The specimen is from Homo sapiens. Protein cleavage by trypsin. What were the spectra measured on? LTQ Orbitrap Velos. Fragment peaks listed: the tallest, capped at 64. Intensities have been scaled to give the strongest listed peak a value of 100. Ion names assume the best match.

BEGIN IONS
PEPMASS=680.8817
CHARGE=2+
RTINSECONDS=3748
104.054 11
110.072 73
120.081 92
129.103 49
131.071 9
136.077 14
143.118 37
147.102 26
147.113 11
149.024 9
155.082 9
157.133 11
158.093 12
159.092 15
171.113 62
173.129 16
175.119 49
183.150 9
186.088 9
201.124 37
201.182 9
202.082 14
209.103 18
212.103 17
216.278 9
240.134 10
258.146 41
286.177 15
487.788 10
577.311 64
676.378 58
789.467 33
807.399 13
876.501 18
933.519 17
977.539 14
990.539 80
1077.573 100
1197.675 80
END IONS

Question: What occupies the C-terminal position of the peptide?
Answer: Arginine (R).

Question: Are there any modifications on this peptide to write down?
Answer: None.

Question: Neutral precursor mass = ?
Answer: Neutral mass: 1359.749 Da; formula: (m/z − 1.00728) × 2.

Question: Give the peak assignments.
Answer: {"y1 +R": 175.119, "y5": 577.311, "y6 +V": 676.378, "y7 +L": 789.467, "y8 +S": 876.501, "y9 +G": 933.519, "y10 +G": 990.539, "y11 +S": 1077.573, "b2 +LG": 171.113, "y1-NH3": 158.093, "a2": 143.118, "internal LS-CO": 173.129, "internal LS": 201.124, "internal SGG": 202.082, "internal GLS-H2O": 240.134, "internal GLS": 258.146, "imm M": 104.054}

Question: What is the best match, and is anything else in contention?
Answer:
1. LGLSGGSLVSMLAR - firm, 99%

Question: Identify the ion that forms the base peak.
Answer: The peak at m/z 1077.573 is y11: the last 11 residues (SGGSLVSMLAR), charge 1+.